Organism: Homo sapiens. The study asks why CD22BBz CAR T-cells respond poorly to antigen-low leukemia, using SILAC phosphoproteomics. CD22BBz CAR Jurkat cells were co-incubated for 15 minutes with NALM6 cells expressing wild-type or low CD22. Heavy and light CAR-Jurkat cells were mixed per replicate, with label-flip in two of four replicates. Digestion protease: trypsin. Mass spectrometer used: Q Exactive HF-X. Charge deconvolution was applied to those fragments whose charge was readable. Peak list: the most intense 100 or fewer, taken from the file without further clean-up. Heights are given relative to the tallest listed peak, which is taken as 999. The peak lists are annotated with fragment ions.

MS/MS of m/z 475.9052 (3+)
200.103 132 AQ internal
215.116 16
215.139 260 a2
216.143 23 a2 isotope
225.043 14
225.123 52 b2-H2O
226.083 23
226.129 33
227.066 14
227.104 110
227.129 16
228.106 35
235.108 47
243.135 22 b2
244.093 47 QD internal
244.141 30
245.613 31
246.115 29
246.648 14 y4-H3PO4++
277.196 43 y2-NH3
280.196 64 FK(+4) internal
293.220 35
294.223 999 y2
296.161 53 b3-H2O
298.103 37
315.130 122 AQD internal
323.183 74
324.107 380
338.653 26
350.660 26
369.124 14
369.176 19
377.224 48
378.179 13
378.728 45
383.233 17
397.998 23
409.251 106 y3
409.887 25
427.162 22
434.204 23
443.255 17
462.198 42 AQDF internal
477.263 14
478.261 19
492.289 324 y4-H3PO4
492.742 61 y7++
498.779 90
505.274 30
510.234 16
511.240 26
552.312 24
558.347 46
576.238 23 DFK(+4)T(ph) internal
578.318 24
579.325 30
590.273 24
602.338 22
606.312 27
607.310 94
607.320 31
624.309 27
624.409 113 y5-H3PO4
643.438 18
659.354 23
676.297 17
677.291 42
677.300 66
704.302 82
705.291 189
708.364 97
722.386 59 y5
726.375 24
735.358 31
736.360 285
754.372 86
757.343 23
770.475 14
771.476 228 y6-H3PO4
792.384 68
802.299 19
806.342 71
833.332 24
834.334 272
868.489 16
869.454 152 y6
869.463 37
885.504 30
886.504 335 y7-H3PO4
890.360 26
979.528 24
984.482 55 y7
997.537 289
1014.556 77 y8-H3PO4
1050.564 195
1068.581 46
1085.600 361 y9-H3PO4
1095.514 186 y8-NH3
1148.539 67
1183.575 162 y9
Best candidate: EIAQDFK(+4)T(ph)DLR(+6)
Reliability: near certain, 99%
Mods: a SILAC label on K7, phosphorylation on T8 and a heavy SILAC label on R11 | Share of listed intensity explained: 51% | Bonds covered: 6 of 10 | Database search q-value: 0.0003 | Measured neutral mass: 1424.694 Da | Order taken from the database: E1-I2, A3-Q4, K7-T8, L10-R11